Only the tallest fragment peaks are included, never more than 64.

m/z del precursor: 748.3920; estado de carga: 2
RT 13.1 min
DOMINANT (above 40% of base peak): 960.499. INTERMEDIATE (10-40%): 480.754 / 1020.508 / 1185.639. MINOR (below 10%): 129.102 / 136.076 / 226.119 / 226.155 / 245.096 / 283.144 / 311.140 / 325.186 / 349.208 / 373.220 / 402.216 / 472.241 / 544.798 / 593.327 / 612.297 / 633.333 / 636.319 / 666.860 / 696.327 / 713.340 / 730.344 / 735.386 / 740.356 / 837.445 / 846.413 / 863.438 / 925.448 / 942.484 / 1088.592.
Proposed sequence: YFPKPQVSAETTK
Est. probability: 99%
Other candidates: none
Chemical formula: C69H106N16O21
Theoretical neutral mass: 1494.7718 Da
Intensity explained: 86%
Backbone bonds with an ion: 8 of 12
Protein: Uncharacterized protein (PPAR00522_LOCUS7247, A0A7S0YDU0)
Residues: 33-45
Peak identities: {"129.10": "y1-H2O+", "136.08": "imm Y", "226.12": "internal-PQ", "226.16": "internal-PK", "283.14": "a2+", "311.14": "b2+", "325.19": "internal-PQV", "349.21": "y3+", "373.22": "internal-FPK", "472.24": "y9-NH3++", "480.75": "y9++", "544.80": "y10++", "593.33": "y11++", "612.30": "internal-PQVSAE", "633.33": "b5+", "636.32": "y6+", "666.86": "y12++", "735.39": "y7+", "846.41": "y8-NH3+", "863.44": "y8+", "942.48": "y9-H2O+", "960.50": "y9+", "1088.59": "y10+", "1185.64": "y11+"}

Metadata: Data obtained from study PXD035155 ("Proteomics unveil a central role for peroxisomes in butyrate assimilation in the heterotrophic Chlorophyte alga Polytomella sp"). The specimen is from Polytomella sp. SAG 198.80. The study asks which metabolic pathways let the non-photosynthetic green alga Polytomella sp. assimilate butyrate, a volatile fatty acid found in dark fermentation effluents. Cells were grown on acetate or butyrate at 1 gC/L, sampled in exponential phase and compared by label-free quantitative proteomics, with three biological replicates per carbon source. Recorded for this sample: strain: SAG 198.80; material: cells; medium: HBP medium with butyrate (1 gC/L); time: exponential growth phase. The proteins had been digested by trypsin. The mass spectrometer used for acquisition was Q Exactive HF.